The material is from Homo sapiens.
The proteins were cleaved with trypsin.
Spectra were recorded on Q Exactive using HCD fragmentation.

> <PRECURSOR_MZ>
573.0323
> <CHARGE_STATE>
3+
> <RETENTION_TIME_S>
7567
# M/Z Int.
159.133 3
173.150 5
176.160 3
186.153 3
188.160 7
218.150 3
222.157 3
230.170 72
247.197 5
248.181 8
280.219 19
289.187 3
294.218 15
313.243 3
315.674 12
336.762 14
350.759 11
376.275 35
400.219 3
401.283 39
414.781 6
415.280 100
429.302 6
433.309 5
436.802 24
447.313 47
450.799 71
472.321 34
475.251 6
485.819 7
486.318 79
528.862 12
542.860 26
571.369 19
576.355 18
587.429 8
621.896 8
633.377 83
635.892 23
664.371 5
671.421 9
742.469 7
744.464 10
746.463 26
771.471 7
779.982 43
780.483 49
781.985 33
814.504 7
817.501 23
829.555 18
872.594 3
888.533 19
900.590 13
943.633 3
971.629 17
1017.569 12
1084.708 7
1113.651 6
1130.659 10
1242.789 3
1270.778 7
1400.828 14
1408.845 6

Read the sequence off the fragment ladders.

Precursor at m/z 573.0323 and 3+, hence neutral mass 1716.075 Da.

y ions read from the C-terminal end; the starting point is water plus a proton (19.018):
y1 376.275: +357.257 = K(+229.16)
y2 447.313: +71.038 = A
y3 576.355: +129.042 = E
y4 633.377: +57.022 = G
y5 746.463: +113.086 = L/I
y6 817.501: +71.038 = A
y7 888.533: +71.032 = A
y8 1017.569: +129.036 = E
y9 1130.659: +113.090 = L/I
The last y ion falls 586.42 short of MH+, which corresponds to K(+229.16) with the terminal +229.16

From the N-terminus, the b series, with one proton (1.007) as its origin:
b1 587.429: +586.422 = K(+229.16) with the terminal +229.16
b3 829.555: +242.126 = a mass that would fit E + L/I
b4 900.590: +71.035 = A
b5 971.629: +71.039 = A
b6 1084.708: +113.079 = L/I
b? 1270.778: +186.070 = a mass that would fit W, or A + D, or E + G
Gap from the last b ion to MH+ - H2O: 428.29 = a mass that would fit A + K(+229.16)

The matching peptide is [+229.1629]-K[+229.1629]LEAALGEAK[+229.1629]; 1716.075 Da is its calculated mass. Note that the steps do not separate L from I.

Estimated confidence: 99%
Peaks accounted for: 415.280: b3^2+, 633.377: y4, 486.318: b5^2+, 230.170: intact tag, 450.799: b4^2+, 447.313: y2, 376.275: y1, 746.463: y5, 542.860: b6^2+, 635.892: b8^2+, 817.501: y6, 888.533: y7, 571.369: b7^2+, 576.355: y3, 829.555: b3, 971.629: b5, 294.218: b1^2+, 900.590: b4, 1017.569: y8, 350.759: b2^2+, 1130.659: y9, 587.429: b1, 1084.708: b6, 1270.778: b8, 429.302: y2-18, 943.633: a5, 1242.789: a8, 872.594: a4